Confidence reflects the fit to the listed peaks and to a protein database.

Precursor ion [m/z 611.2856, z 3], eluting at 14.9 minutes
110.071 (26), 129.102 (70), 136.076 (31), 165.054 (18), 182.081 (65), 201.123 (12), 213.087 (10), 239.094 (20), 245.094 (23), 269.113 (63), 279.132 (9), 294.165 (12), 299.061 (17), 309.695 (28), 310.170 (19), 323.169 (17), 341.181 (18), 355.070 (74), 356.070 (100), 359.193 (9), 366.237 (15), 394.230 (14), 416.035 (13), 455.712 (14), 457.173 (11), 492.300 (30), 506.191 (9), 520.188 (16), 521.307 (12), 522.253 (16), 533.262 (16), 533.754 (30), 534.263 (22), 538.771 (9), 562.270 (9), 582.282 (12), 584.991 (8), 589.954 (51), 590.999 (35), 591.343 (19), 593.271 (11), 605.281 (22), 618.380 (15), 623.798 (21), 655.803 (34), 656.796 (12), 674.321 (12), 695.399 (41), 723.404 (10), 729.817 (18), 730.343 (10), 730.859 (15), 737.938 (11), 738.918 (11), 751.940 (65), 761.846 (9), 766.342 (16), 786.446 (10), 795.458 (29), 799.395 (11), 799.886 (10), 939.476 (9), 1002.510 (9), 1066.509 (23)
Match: M[+15.9949]SHLGRPDGVPM[+15.9949]PDKY (confident, 99%)
Modifications: oxidation on M1 and oxidation on M12
Formula: C78H122N22O25S2
Calculated monoisotopic mass: 1830.8393 Da
Precursor mass error: -2.4 ppm
Bond coverage: 10 of 15
Measured neutral mass: 1830.835 Da
Stretches of unproven order: G5-D8, G9-V10, P13-D14
Ion assignments: {"imm. H": 110.07, "imm. Y": 136.08, "y1": 182.08, "y2": 310.17, "internal-PDK": 341.18, "b8 2+": 455.71, "internal-PM[+15.9949]PD": 457.17, "y4": 522.25, "y14 3+": 533.26, "b10 2+": 533.75, "y15 3+": 562.27, "b11 2+": 582.28, "precursor-CH4SO 3+": 589.95, "precursor-H2O 3+": 605.28, "b12 2+": 655.80, "y12 2+": 674.32, "y13 2+": 730.86, "b14 2+": 761.85, "y6": 766.34, "y14 2+": 799.40, "b10-CH4SO": 1002.51, "b10": 1066.51}

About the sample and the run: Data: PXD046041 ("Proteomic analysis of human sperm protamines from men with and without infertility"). Material from Homo sapiens was analysed. Sample details: material: sperm; extract: acid-extracted protamines, gel bands of protamine 1 and 2. The digesting enzyme was chymotrypsin. For these measurements the instrument was Orbitrap Fusion Lumos.